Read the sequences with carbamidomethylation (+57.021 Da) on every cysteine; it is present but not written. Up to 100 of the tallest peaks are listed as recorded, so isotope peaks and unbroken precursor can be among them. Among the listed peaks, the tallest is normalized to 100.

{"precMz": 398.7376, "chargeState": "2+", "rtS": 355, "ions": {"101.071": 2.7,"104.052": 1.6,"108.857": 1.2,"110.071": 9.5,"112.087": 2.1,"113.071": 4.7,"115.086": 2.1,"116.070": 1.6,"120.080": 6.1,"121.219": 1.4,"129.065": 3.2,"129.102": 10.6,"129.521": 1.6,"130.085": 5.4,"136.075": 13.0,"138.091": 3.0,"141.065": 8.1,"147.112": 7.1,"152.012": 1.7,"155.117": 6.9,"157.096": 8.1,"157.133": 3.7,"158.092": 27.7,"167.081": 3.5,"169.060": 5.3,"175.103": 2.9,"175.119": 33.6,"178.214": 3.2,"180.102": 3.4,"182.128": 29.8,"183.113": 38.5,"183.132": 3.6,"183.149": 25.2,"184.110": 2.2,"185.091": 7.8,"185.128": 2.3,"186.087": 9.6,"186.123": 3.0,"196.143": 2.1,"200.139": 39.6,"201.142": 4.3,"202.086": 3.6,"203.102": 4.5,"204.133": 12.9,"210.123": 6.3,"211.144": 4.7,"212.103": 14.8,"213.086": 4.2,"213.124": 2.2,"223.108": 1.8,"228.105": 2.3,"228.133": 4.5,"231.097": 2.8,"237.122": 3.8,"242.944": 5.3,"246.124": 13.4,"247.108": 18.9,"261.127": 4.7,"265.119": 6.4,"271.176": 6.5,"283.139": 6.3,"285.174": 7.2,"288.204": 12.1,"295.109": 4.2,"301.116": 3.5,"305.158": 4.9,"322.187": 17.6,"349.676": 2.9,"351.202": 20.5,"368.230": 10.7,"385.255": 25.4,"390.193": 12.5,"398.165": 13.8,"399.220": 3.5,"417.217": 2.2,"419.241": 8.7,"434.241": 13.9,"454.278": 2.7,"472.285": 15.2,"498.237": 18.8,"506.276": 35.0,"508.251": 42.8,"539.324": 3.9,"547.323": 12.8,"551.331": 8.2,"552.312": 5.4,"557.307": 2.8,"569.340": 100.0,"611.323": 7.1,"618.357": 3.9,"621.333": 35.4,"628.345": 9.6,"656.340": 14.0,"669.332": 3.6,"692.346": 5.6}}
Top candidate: QVPSPLR, 0.98
Modified residues: none
Formula: C35H61N11O10
Precursor neutral mass: 795.461 Da
Peak annotations: 569.34 -> y5, 200.14 -> a2, 175.12 -> y1, 158.09 -> y1-17, 385.26 -> y3, 472.29 -> y4, 288.20 -> y2, 368.23 -> y3-17, 551.33 -> y5-18, 285.17 -> y5(2+), 271.18 -> y2-17, 210.12 -> b2-18, 552.31 -> y5-17, 228.13 -> b2, 201.14 -> a2 13C, 101.07 -> a1, 454.28 -> y4-18, 112.09 -> immonium R-17

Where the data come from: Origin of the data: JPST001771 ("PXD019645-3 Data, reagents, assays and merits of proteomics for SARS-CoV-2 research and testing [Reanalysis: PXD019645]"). The sample: material: cells. The digest was prepared with trypsin. Spectra were acquired on Orbitrap Fusion Lumos.